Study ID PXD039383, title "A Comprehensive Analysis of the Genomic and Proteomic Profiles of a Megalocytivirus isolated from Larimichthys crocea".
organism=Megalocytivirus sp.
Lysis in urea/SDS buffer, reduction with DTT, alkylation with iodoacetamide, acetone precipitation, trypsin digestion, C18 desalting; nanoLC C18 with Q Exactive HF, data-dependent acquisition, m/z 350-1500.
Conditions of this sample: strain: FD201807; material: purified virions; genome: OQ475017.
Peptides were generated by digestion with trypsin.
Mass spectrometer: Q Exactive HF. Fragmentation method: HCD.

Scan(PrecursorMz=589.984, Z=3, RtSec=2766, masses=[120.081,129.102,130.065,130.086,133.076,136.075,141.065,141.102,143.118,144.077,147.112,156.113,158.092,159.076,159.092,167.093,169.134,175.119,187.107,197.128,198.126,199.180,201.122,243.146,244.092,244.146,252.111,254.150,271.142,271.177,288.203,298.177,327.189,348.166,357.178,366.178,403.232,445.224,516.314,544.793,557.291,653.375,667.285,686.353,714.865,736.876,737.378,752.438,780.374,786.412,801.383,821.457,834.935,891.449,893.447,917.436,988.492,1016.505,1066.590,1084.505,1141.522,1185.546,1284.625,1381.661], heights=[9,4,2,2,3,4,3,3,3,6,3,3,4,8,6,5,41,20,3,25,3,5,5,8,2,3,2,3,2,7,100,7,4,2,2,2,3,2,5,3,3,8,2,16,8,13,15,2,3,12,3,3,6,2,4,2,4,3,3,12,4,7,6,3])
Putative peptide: VPVTPADNSLVHLDLR with a sodium ion in place of a proton (+21.982 Da) (unlocalised)
Est. probability: 0.90
Measured neutral mass: 1766.930 Da
Explained peaks: 175.119: y1, 288.203: y2, 403.232: y3, 516.314: y4, 653.375: y5, 327.189: y5^2, 752.438: y6, 1066.590: y9, 686.353: y12^2, 736.876: y13^2, 786.412: y14^2, 834.935: y15^2, 197.128: b2, 1016.505: b10, 158.092: y1-NH3, 271.177: y2-NH3, 169.134: a2, 201.122: internal VT, 298.177: internal PVT, 366.178: internal HLD, 737.378: y13^2+i